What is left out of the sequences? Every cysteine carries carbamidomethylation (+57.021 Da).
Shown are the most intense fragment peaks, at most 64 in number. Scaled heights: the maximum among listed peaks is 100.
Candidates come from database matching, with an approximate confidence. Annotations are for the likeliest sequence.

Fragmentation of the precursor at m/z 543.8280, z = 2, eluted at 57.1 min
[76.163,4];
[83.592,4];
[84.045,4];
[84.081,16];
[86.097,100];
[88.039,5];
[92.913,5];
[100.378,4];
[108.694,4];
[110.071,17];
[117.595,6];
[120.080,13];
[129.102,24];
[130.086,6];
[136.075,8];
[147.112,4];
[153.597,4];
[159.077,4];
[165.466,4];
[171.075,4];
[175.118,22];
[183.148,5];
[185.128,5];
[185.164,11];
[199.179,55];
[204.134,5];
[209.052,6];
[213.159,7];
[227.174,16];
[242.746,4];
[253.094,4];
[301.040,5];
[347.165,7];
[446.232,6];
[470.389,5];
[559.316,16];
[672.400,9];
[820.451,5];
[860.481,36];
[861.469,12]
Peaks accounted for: 86.10 -> imm. L/I | 199.18 -> a2 | 860.48 -> y8 | 175.12 -> y1 | 227.17 -> b2 | 559.32 -> y5 | 185.16 -> int(LV-CO) | 672.40 -> y6 | 347.17 -> y3 | 213.16 -> int(LV) | 446.23 -> y4 | 88.04 -> imm. D
Leading candidate: LLSTILVGDR, very strong, 99%
Modifications: none
Mass error: -2.8 ppm
Share of listed intensity explained: 61%
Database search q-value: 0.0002
Measured neutral mass: 1085.641 Da
Residues the ladder does not order: S3-T4, G8-D9

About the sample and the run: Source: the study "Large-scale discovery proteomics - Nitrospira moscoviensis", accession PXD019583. Sample species: Nitrospira moscoviensis. Experimental condition: run type: fraction series; strain: M-1; genome: NZ_CP011801.1; material: cells; medium: NOB mineral salts medium with nitrite; setting: membrane bioreactor, steady state; extract: soluble protein fraction, high pH reversed-phase fractionated; fraction: high pH fraction 7. The peptides come from proteins digested with trypsin. Tandem mass spectra were obtained on Q Exactive.